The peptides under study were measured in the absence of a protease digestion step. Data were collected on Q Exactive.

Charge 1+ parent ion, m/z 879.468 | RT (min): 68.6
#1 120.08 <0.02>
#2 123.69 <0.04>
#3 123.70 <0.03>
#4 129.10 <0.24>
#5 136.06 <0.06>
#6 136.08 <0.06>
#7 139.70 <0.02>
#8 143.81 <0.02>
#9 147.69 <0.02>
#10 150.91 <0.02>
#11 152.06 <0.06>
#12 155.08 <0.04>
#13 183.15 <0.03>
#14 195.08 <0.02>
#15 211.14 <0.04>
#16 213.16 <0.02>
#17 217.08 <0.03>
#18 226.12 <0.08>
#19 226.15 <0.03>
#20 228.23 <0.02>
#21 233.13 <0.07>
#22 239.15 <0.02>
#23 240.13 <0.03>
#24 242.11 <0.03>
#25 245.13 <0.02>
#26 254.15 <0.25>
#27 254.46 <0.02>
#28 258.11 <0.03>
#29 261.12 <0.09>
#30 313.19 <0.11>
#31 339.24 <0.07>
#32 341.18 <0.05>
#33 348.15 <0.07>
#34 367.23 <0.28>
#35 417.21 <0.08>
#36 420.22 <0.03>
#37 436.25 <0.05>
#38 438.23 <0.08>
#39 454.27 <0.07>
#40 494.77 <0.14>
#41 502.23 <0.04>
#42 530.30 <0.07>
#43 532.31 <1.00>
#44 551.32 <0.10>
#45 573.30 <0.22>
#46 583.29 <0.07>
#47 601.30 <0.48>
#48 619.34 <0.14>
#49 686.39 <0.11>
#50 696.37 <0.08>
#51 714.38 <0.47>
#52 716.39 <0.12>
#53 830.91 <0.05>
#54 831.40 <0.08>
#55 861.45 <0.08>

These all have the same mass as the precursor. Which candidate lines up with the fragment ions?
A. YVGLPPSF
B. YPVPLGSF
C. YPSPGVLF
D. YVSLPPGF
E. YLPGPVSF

It's C: YPSPGVLF.

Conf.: 99%
Interpreted peaks: 120.08 [imm. F], 136.08 [imm. Y], 155.08 [PG internal], 213.16 [VL internal], 233.13 [a2], 242.11 [SPG internal], 254.15 [PGV internal], 261.12 [b2], 341.18 [SPGV internal], 348.15 [b3], 367.23 [PGVL internal], 438.23 [PSPGV internal], 502.23 [b5], 532.31 [y5], 551.32 [PSPGVL internal], 573.30 [a6], 583.29 [b6-H2O], 601.30 [b6], 619.34 [y6], 686.39 [a7], 696.37 [b7-H2O], 714.38 [b7], 716.39 [y7], 861.45 [precursor-H2O]